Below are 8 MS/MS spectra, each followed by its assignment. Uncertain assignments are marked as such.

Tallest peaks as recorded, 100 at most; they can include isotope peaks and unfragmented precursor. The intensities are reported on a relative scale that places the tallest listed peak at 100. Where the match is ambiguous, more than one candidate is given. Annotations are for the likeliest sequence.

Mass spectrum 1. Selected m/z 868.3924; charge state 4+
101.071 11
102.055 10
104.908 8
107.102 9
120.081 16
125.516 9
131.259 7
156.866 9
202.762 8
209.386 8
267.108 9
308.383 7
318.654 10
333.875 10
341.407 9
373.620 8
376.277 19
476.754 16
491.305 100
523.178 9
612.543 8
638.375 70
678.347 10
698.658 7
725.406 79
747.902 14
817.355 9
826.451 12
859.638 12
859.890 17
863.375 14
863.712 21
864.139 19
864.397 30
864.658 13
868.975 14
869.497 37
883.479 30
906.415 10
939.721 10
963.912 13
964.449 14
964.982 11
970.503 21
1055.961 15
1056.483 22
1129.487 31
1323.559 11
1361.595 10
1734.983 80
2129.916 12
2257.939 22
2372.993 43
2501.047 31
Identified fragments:
ion	m/z
immonium Q	101.071
immonium E	102.055
immonium F	120.081
int HE	267.108
y1	376.277
y7-H2O^2+	476.754
y2	491.305
y3	638.375
y4	725.406
y5	826.451
b22^3+	863.375
b22^3+ isotope	863.712
precursor-NH3^4+	864.139
precursor-NH3^4+ isotope	864.397
y6	883.479
b15^2+	906.415
b16^2+	963.912
y7	970.503
b18-H2O^2+	1055.961
b19^2+	1129.487
b11	1361.595
b19	2257.939
b20	2372.993
b21	2501.047
Best hit: MTVAHMWFDNQIHEADTTEDQSGTSFDK[TMT6plex]
ID confidence: probable, 90%
Elemental formula: C146[13C]4H221N38[15N]O52S2
Precursor error: +0.3 ppm
Cleavages seen: 12 of 27
Neutral mass: 3469.540 Da

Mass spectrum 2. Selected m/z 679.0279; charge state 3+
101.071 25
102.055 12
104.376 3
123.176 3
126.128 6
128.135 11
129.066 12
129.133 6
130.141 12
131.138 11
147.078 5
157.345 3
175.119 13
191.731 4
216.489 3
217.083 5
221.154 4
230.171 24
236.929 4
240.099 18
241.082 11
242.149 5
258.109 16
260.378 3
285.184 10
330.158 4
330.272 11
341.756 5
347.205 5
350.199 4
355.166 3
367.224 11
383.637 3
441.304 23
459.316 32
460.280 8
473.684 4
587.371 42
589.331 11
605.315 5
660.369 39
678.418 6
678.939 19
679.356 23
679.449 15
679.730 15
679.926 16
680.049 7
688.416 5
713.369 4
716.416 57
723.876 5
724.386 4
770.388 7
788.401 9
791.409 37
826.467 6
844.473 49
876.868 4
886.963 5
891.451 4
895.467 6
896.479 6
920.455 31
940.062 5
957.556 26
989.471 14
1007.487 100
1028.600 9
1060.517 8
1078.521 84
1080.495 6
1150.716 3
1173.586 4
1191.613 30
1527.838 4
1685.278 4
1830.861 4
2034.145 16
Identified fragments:
ion	m/z
immonium Q	101.071
immonium E	102.055
reporter ion	126.128
reporter ion	128.135
reporter ion	129.133
reporter ion	130.141
reporter ion	131.138
y1	175.119
int SE	217.083
b2-H2O^2+	221.154
intact tag	230.171
int QE-H2O	240.099
int QL	242.149
int QE	258.109
b3-H2O^2+	285.184
a1	330.272
y3	347.205
b4-NH3^2+	350.199
b2-H2O	441.304
b2	459.316
b3	587.371
y5	589.331
y6	660.369
a4	688.416
b4	716.416
b11^2+	723.876
b12^2+	788.401
y7	791.409
b5-H2O	826.467
b5	844.473
b14^2+	895.467
y8	920.455
b6	957.556
y9-H2O	989.471
y9	1007.487
b7	1028.600
y10-H2O	1060.517
y10	1078.521
y11-H2O	1173.586
y11	1191.613
Best hit: K[TMT6plex]TQEQLASEMAELTAR
ID confidence: confident, 99%
Elemental formula: C82[13C]4H148N23[15N]O30S
Precursor error: +0.0 ppm
Cleavages seen: 14 of 15
Neutral mass: 2034.062 Da

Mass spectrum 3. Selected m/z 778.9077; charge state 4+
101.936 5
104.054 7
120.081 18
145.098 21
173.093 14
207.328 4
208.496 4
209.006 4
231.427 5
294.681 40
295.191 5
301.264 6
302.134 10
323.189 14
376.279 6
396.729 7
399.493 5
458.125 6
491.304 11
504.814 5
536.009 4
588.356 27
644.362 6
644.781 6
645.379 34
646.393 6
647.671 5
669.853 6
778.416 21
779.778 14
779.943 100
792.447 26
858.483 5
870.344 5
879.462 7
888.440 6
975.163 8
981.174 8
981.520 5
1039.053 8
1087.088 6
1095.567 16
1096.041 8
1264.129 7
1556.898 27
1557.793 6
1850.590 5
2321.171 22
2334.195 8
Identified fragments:
ion	m/z
immonium M	104.054
immonium F	120.081
a2	145.098
b2	173.093
y3^2+	294.681
b3	302.134
y4^2+	323.189
y1	376.279
y5^2+	396.729
y2	491.304
y3	588.356
y4	645.379
y5	792.447
b17^2+	1095.567
b18	2321.171
Best hit: TAELSLDQFHDK[TMT6plex]TPYTIMFGPDK[TMT6plex]
ID confidence: probable, 90%
Elemental formula: C136[13C]8H220N30[15N]2O42S
Precursor error: +0.8 ppm
Cleavages seen: 8 of 22
Neutral mass: 3111.602 Da

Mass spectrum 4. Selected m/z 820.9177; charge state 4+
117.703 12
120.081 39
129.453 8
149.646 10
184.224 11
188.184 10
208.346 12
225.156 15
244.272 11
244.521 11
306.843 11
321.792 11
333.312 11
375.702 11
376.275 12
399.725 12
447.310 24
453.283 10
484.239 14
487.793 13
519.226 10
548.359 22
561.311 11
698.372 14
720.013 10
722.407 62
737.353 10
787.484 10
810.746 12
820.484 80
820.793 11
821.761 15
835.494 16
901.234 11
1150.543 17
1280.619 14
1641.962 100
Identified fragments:
ion	m/z
immonium F	120.081
y1	376.275
y2	447.310
b7^2+	453.283
b8-H2O^2+	487.793
y3	548.359
b9-H2O^2+	561.311
b12^2+	698.372
y4	722.407
y5	835.494
Best hit: [TMT6plex]-HTGPGILSM[Oxidation]ANAGPNTN[Deamidated]GSQFFIC[Propionamide]TAK[TMT6plex]
ID confidence: likely, 70%
Not ruled out: [TMT6plex]-HTGPGILSM[Oxidation]ANAGPN[Deamidated]TNGSQFFIC[Propionamide]TAK[TMT6plex] [unlikely, 15%]; another sequence or form [unlikely, 15%]
Neutral mass: 3279.642 Da

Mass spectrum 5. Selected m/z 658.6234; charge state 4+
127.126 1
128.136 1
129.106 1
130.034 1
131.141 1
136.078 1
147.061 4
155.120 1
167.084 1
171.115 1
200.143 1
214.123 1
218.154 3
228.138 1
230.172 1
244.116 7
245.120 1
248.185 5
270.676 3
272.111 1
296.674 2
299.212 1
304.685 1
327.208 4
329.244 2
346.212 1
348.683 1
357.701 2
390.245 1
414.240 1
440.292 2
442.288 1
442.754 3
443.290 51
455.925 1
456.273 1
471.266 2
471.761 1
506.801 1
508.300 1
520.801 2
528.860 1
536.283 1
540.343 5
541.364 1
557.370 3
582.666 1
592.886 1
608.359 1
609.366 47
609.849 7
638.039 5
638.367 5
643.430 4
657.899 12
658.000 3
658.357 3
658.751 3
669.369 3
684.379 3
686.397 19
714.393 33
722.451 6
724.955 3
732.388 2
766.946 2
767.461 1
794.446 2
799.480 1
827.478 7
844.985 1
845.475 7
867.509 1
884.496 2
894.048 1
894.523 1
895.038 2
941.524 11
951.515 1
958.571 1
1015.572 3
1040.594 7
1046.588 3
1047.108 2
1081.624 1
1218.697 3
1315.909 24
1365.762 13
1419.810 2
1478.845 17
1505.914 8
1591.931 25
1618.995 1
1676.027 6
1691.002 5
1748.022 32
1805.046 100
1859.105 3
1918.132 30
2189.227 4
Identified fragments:
ion	m/z
reporter ion	127.126
reporter ion	128.136
reporter ion	131.141
immonium Y	136.078
int IG	171.115
int GGV	214.123
int IGG	228.138
intact tag	230.172
int PC[Propionamide]-CO	244.116
int PC[Propionamide]-CO isotope	245.120
int PC[Propionamide]	272.111
int IGGV	327.208
b1	329.244
b2	443.290
y9^3+	455.925
b3	540.343
y3-H2O	557.370
y8^2+	609.849
a4	686.397
b4	714.393
b12-H2O^2+	766.946
a5	799.480
b5	827.478
b6	884.496
b7	941.524
b8	1040.594
y16^2+	1046.588
y7	1081.624
y8	1218.697
y9	1365.762
y10	1478.845
y11	1591.931
y12	1691.002
y13	1748.022
y14	1805.046
y15	1918.132
y17	2189.227
Best hit: [TMT6plex]-VNPC[Propionamide]IGGVILFHETLYQK[TMT6plex]A
ID confidence: confident, 99%
Elemental formula: C116[13C]8H197N27[15N]2O31S
Precursor error: -0.6 ppm
Cleavages seen: 12 of 18
Neutral mass: 2630.464 Da

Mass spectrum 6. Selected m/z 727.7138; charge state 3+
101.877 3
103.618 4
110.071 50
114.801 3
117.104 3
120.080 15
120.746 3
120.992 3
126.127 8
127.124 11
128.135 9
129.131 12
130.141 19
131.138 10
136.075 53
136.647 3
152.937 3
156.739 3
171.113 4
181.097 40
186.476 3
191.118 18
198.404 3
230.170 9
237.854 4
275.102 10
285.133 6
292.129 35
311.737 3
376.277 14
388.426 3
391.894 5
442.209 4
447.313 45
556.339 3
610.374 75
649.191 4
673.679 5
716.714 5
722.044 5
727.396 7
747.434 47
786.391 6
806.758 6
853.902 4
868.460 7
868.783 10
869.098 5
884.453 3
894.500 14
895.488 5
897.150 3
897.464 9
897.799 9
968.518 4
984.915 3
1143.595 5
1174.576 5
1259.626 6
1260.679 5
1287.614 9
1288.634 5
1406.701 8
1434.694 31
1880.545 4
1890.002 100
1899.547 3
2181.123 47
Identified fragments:
ion	m/z
immonium H	110.071
immonium F	120.080
reporter ion	126.127
reporter ion	127.124
reporter ion	128.135
reporter ion	129.131
reporter ion	130.141
reporter ion	131.138
immonium Y	136.075
intact tag	230.170
b2-NH3	275.102
int FH	285.133
b2	292.129
y1	376.277
y2	447.313
y3	610.374
precursor-NH3^3+	722.044
y4	747.434
b14^2+	786.391
y5	894.500
a13	1406.701
b13	1434.694
y15	1890.002
precursor	2181.123
Best hit: YQPEGGRDAISIFHYAK[TMT6plex]
ID confidence: probable, 90%
Elemental formula: C97[13C]4H150N25[15N]O28
Precursor error: -1.0 ppm
Cleavages seen: 6 of 16
Neutral mass: 2180.120 Da

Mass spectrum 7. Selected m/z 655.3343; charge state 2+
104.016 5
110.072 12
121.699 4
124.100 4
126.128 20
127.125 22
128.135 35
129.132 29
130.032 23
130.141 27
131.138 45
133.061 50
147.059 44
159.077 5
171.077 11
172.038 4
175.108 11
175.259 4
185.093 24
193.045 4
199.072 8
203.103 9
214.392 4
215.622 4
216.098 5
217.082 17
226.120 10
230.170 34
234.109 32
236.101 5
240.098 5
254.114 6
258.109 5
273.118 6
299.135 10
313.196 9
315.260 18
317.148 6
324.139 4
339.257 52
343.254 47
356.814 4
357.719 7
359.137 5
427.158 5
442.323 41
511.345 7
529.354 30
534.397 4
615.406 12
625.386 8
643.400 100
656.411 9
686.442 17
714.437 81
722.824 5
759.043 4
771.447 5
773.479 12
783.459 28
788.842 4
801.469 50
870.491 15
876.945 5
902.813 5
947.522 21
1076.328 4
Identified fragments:
ion	m/z
reporter ion	126.128
reporter ion	127.125
reporter ion	128.135
reporter ion	129.132
reporter ion	130.141
reporter ion	131.138
y1	133.061
int AS	159.077
int TT-CO	175.108
int TT-H2O	185.093
int TT	203.103
y2-H2O	216.098
y2-NH3	217.082
intact tag	230.170
y2	234.109
int SNA	273.118
a1	315.260
y3-H2O	317.148
b1	343.254
b2	442.323
b3-H2O	511.345
b3	529.354
a4	615.406
b4-H2O	625.386
b4	643.400
a5	686.442
b5	714.437
b6-H2O	783.459
b6	801.469
Best hit: [TMT6plex]-IVSNASC[Propionamide]TTN
ID confidence: confident, 99%
Elemental formula: C50[13C]4H93N14[15N]O20S
Precursor error: -0.5 ppm
Cleavages seen: 8 of 9
Neutral mass: 1308.654 Da

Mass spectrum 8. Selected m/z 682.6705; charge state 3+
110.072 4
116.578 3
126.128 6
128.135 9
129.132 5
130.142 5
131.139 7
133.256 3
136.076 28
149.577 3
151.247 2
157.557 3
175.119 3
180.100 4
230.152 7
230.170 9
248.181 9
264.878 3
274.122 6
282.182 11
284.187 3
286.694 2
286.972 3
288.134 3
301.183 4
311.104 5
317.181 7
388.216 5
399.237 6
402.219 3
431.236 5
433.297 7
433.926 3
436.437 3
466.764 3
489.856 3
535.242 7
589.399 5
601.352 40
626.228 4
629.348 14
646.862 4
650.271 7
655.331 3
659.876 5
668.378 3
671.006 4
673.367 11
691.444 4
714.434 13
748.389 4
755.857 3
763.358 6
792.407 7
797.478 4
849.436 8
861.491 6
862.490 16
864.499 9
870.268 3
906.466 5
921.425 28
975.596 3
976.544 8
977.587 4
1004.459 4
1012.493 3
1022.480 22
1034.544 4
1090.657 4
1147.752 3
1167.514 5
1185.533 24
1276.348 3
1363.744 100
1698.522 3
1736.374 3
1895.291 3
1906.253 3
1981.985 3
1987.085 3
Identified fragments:
ion	m/z
reporter ion	126.128
reporter ion	128.135
reporter ion	129.132
reporter ion	130.142
reporter ion	131.139
immonium Y	136.076
y1	175.119
intact tag	230.170
b4^2+	301.183
b6^2+	431.236
y3	535.242
b4	601.352
y4	650.271
b5	714.434
y5	763.358
y7	921.425
y8-H2O	1004.459
y8	1022.480
y9-H2O	1167.514
y9	1185.533
Best hit: K[TMT6plex]GADIM[Oxidation]YTGTLDC[Propionamide]WR
ID confidence: probable, 95%
Elemental formula: C86[13C]4H141N22[15N]O27S2
Precursor error: -0.8 ppm
Cleavages seen: 9 of 14
Neutral mass: 2044.990 Da

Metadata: Derived from Mus musculus. The proteins had been digested by trypsin. Instrument: LTQ Orbitrap Velos. Multiply charged fragments may be listed at their singly charged m/z, since the data were charge-deconvoluted.